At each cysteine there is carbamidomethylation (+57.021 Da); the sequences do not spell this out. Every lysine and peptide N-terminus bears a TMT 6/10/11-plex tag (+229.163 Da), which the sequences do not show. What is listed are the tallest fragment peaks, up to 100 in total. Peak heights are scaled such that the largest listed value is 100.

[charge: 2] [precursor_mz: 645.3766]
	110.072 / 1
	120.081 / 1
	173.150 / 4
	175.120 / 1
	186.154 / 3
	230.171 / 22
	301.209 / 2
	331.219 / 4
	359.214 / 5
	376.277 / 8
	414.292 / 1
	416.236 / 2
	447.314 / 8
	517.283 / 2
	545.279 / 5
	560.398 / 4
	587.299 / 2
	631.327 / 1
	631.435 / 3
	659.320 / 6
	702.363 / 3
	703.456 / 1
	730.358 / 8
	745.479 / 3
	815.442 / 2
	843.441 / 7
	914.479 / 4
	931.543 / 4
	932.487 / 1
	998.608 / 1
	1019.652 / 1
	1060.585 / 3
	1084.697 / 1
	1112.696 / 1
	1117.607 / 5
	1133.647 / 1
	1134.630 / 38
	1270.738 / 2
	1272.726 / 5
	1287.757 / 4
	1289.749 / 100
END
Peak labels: {"y1 +K": 376.277, "y2 +A": 447.314, "y3 +I": 560.398, "y4 +A": 631.435, "y5 +N": 745.479, "y7 +GE": 931.543, "b1 +E": 359.214, "b2 +G": 416.236, "b3 +E": 545.279, "b4 +N": 659.320, "b5 +A": 730.358, "b6 +I": 843.441, "b7 +A": 914.479, "a1": 331.219, "a3": 517.283, "a4": 631.327, "a5": 702.363, "parent": 1289.749, "tag ion": 230.171}
Proposed sequence: EGENAIAK 0.99
PTMs: only the fixed ones; Intensity explained: 71%; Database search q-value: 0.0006; Peptide ends: one end was not made by the enzyme

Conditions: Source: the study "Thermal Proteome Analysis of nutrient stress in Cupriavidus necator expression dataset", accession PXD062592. This sample is of Cupriavidus necator H16 origin. Digestion of the proteins employed trypsin. Instrument used: Q Exactive. Note that fragments of known charge are reported as if singly charged.